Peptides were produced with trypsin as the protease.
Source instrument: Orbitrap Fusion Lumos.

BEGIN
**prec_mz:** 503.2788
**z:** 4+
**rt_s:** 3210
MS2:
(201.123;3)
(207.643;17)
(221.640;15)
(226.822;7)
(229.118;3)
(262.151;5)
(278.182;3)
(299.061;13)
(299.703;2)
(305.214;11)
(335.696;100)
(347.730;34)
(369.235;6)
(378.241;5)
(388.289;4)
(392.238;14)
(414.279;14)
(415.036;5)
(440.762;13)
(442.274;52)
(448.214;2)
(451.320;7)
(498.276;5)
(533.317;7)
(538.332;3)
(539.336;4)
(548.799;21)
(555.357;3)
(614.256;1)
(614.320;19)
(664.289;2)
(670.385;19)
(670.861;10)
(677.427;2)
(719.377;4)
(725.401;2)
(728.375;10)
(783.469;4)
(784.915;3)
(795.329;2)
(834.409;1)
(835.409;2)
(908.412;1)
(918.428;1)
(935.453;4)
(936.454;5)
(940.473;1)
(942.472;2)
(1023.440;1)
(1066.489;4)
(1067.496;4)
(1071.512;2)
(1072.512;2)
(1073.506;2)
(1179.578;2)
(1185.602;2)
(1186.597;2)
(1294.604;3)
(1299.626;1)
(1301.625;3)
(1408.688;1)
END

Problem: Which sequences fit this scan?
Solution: [TMTpro]-HLDLMTDADSRK[TMTpro] (99%)

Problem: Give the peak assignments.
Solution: {"int LD-28": 201.123, "b1^2+": 221.640, "int LD": 229.118, "b2^2+": 278.182, "cleaved tag": 305.214, "b3^2+": 335.696, "y3^2+": 347.730, "b4^2+": 392.238, "a1": 414.279, "y5^2+": 440.762, "b1": 442.274, "y1": 451.320, "y6^2+": 498.276, "y7^2+": 548.799, "b2": 555.357, "y8^2+": 614.320, "b3": 670.385, "y9^2+": 670.861, "y3-17": 677.427, "y10^2+": 728.375, "b4": 783.469, "y11^2+": 784.915}

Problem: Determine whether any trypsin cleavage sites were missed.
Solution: The sequence shows 1: after R11.